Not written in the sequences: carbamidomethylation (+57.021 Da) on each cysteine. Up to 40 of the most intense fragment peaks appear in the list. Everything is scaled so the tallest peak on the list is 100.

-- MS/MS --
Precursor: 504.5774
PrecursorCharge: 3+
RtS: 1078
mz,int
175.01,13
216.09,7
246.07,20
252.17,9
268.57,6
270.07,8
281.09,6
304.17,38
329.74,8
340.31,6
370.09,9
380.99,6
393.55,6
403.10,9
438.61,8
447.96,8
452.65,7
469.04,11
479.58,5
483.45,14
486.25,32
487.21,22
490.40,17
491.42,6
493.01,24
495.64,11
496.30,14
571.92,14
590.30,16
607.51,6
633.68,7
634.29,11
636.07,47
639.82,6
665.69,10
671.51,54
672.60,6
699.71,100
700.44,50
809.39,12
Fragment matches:
  175.01 y1 +R
  246.07 y2 +A
  571.92 y9^2
  607.51 y10^2 +A
  636.07 y11^2 +G
  671.51 y12^2 +A
  447.96 y12^3
  699.71 y13^2 +G
  370.09 b5
  633.68 b12^2
  281.09 b4-H2O
  438.61 b9-NH3^2 or b9-H2O^2
Putative peptide: IGAGAFM(ox)KTEEDAR
Match confidence: high, 99%
Molecular formula: C63H102N18O23S; Calculated monoisotopic mass: 1510.7086 Da; Mass error: +1.2 ppm; Bonds covered: 7 of 13; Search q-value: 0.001; Organism: Trichococcus patagoniensis; Precursor neutral mass: 1510.710 Da; Order not shown by the fragments: F6-D12

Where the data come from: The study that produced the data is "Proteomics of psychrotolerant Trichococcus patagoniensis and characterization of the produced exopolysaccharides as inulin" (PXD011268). The material is from Trichococcus patagoniensis. Recorded for this sample: strain: DSM 18806T; material: cells; treatment: growth at 30 °C; extract: French press lysate, in-gel tryptic digest; fraction: gel slice b. The peptides come from proteins digested with trypsin. The mass spectrometer used was LTQ Orbitrap, with CID as the fragmentation method. Fragment m/z values are accurate only to about 0.5.